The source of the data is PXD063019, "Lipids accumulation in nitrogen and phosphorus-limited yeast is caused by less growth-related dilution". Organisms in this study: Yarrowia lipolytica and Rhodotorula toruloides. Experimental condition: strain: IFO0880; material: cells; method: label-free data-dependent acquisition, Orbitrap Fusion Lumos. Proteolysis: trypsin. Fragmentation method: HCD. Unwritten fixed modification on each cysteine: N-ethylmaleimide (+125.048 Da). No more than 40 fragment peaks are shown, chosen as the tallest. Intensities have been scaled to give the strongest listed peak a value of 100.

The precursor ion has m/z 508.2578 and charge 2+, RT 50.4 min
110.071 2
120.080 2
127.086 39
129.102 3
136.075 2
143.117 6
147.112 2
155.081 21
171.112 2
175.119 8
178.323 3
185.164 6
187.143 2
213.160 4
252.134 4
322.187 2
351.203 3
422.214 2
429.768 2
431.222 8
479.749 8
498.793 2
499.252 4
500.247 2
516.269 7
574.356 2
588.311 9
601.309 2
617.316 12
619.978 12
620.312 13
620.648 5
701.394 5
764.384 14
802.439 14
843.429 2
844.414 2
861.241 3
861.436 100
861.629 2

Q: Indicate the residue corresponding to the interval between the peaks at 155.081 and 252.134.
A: Subtraction gives 97.053, which matches the residue mass of proline (P) (97.053).

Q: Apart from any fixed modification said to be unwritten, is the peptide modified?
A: No, none.

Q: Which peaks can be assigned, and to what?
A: 110.071 -> imm(H), 120.080 -> imm(F), 127.086 -> a2, 155.081 -> b2, 175.119 -> y1, 252.134 -> b3, 322.187 -> y2, 422.214 -> y7-H2O++, 431.222 -> y7++, 479.749 -> y8++, 499.252 -> precursor-H2O++, 500.247 -> b5, 516.269 -> y4, 617.316 -> y5, 764.384 -> y6, 843.429 -> y7-H2O, 844.414 -> y7-NH3, 861.436 -> y7

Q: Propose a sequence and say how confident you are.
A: GPPFTGHFR (99%)